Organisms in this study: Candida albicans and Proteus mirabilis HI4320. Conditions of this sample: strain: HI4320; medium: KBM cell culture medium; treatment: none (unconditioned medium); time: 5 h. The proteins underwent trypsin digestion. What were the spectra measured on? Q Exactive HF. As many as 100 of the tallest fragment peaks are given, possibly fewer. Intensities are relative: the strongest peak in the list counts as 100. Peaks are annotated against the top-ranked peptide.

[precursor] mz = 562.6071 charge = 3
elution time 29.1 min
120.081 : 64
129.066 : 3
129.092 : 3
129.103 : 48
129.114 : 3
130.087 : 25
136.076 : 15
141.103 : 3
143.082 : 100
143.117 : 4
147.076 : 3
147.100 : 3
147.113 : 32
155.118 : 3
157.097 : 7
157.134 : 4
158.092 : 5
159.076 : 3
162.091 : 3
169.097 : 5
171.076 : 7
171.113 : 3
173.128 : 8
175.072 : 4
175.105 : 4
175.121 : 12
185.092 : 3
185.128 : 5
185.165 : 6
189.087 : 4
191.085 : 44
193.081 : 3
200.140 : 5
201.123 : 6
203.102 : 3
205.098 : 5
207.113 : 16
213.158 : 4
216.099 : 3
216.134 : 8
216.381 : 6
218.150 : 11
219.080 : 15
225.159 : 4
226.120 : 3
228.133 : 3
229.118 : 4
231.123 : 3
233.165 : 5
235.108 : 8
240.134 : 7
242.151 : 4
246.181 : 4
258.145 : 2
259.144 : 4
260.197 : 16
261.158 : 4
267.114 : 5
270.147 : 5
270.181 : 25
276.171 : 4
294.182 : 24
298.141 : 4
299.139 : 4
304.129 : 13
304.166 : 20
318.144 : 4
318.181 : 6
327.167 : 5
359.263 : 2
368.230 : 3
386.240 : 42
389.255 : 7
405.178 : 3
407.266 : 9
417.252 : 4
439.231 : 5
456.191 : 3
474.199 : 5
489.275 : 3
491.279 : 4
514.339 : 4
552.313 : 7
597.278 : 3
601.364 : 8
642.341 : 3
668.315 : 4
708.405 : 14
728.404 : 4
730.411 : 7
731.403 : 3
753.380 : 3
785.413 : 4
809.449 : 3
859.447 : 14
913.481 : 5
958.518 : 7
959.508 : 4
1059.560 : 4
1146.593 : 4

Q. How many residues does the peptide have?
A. Its length is 16 residues.

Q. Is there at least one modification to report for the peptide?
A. Negative.

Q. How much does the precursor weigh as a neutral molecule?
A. Applying (m/z − 1.00728) × 3 yields 1684.799 Da.

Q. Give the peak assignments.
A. 147.113 (y1 +K); 218.150 (y2 +A); 386.240 (y4 +PA); 514.339 (y5 +K); 601.364 (y6 +S); 730.411 (y7 +E); 859.447 (y8 +E); 958.518 (y9 +V); 1059.560 (y10 +T); 1146.593 (y11 +S); 219.080 (b2 +SM); 129.103 (y1-H2O); 130.087 (y1-NH3); 200.140 (y2-H2O); 201.123 (y2-NH3); 368.230 (y4-H2O); 191.085 (a2); 240.134 (internal PAA); 120.081 (immonium F)

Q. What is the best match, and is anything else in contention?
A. SMSSFSTVEESKPAAK
Confidence: 0.99

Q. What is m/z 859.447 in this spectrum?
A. m/z 859.447 is assigned as y8, that is, the last 8 residues (EESKPAAK), charge 1+.

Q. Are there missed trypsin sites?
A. Missed sites: 0.

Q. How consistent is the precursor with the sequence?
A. Calculation gives m/z 562.6065, hence an error of +1.0 ppm.

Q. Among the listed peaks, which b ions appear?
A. b2.